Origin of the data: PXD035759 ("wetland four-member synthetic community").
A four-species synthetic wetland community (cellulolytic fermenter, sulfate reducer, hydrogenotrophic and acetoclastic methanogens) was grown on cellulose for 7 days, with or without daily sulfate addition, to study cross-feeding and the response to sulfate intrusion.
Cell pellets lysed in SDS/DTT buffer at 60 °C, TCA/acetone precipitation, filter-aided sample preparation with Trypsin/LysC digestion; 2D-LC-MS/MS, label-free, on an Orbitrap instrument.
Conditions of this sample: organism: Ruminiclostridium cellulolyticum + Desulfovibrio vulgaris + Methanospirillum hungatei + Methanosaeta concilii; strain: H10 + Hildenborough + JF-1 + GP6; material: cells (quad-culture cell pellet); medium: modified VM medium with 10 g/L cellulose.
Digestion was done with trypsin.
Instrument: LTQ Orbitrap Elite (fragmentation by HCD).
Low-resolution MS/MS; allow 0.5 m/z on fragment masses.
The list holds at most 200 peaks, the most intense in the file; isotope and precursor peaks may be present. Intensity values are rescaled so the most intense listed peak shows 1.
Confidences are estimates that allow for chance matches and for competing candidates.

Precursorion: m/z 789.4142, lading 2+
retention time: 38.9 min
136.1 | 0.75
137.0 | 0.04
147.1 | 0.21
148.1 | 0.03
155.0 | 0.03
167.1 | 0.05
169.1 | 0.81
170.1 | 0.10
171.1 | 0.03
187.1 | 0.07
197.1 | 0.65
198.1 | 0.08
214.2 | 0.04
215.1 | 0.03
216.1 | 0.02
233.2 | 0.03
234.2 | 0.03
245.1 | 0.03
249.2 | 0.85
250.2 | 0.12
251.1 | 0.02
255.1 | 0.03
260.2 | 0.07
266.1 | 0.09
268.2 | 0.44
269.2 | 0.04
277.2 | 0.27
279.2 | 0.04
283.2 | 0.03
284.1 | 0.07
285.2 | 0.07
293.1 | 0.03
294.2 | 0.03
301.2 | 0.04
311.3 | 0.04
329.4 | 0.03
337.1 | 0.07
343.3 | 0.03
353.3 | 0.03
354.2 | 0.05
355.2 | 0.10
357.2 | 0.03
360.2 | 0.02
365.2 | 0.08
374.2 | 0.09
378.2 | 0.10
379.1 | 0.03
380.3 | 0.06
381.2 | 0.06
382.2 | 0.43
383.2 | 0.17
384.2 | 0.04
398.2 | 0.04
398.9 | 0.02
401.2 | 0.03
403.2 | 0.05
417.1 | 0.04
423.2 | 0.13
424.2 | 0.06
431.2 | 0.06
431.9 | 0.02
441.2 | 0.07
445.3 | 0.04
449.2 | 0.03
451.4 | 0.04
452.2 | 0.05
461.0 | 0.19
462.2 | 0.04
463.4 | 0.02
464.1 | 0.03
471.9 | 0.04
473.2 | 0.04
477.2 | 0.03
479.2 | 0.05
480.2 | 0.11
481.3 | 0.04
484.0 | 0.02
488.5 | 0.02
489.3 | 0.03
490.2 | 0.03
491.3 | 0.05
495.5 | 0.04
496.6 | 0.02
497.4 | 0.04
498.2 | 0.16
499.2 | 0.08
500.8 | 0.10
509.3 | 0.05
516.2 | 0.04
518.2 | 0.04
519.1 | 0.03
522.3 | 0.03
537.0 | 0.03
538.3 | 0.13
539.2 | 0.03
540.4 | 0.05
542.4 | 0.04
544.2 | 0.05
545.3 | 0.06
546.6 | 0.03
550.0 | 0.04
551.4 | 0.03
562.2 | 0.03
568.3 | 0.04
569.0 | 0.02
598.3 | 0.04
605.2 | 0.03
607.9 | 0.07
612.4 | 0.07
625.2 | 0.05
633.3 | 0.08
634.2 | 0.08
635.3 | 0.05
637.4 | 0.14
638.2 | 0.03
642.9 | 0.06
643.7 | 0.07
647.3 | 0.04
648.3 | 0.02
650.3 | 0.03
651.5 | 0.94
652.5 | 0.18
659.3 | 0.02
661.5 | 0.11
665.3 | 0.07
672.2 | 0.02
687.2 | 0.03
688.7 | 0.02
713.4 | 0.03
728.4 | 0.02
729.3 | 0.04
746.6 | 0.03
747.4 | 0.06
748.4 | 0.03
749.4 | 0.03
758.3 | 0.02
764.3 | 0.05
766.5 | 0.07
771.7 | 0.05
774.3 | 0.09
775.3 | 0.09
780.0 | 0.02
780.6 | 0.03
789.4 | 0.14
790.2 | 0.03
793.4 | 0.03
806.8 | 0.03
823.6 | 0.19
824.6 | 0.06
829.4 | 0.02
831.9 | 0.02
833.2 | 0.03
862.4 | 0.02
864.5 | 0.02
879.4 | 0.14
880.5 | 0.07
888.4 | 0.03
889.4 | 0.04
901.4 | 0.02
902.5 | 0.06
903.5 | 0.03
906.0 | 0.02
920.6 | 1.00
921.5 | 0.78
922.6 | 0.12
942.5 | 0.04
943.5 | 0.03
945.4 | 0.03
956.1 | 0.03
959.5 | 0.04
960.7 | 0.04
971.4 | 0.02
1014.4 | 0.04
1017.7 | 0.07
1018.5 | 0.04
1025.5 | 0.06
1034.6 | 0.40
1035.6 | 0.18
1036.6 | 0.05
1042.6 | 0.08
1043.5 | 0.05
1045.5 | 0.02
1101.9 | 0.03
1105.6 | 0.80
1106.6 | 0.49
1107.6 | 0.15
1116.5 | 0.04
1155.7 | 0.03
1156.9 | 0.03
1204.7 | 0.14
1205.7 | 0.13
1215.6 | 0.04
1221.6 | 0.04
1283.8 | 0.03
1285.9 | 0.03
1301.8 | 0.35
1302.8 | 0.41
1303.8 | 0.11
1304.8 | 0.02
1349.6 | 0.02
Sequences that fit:
#1 YLPVANPGEVDYIK, 99%
Modified residues: none | Chemical formula: C74H112N16O22 | Precursor error: +0.1 ppm | Share of listed intensity explained: 36% | Bond coverage: 11 of 13 | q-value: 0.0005 | Species: Ruminiclostridium cellulolyticum
Peak annotations: y(1) 147.1, a(2) 249.2, b(2) 277.2, b(3) 374.2, y(3) 423.2, y(8)++ 461.0, y(4) 538.3, y(4) isotope 539.2, y(5) 637.4, y(12)++ 651.5, y(6) 766.5, y(7) 823.6, y(7) isotope 824.6, y(8)-H2O 902.5, y(8) 920.6, y(9) 1034.6, y(9) isotope 1035.6, y(10) 1105.6, y(10) isotope 1106.6, b(11) 1155.7, y(11) 1204.7, y(11) isotope 1205.7, y(12) 1301.8